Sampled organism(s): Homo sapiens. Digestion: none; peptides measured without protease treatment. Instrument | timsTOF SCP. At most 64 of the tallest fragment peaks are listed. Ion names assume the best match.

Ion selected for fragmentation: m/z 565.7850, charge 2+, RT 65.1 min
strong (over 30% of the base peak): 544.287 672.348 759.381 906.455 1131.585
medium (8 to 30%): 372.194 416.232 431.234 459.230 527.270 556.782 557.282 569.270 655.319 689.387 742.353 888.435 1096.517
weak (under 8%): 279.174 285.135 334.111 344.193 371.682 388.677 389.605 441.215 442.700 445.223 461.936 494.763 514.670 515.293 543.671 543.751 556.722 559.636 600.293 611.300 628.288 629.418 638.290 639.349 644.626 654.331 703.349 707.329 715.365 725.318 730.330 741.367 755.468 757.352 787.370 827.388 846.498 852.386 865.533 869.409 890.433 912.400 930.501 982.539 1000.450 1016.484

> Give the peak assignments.
279.174 is y2 +FL | 416.232 is y3 +H | 544.287 is y4 +Q | 672.348 is y5 +Q | 759.381 is y6 +S | 906.455 is y7 +F | 372.194 is b3 +[Gln->pyro-Glu]-QLF | 459.230 is b4 +S | 715.365 is b6 +QQ | 852.386 is b7 +H | 527.270 is y4-NH3 | 655.319 is y5-NH3 | 741.367 is y6-H2O | 742.353 is y6-NH3 | 371.682 is y6-NH3(2+) | 888.435 is y7-H2O | 445.223 is y7-NH3(2+) | 441.215 is b4-H2O | 569.270 is b5-H2O | 344.193 is a3 | 431.234 is a4 | 556.782 is precursor-H2O(2+) | 557.282 is precursor-NH3(2+) | 285.135 is internal HF

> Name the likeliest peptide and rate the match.
[Gln->pyro-Glu]-QLFSQQHFL, secure, 99%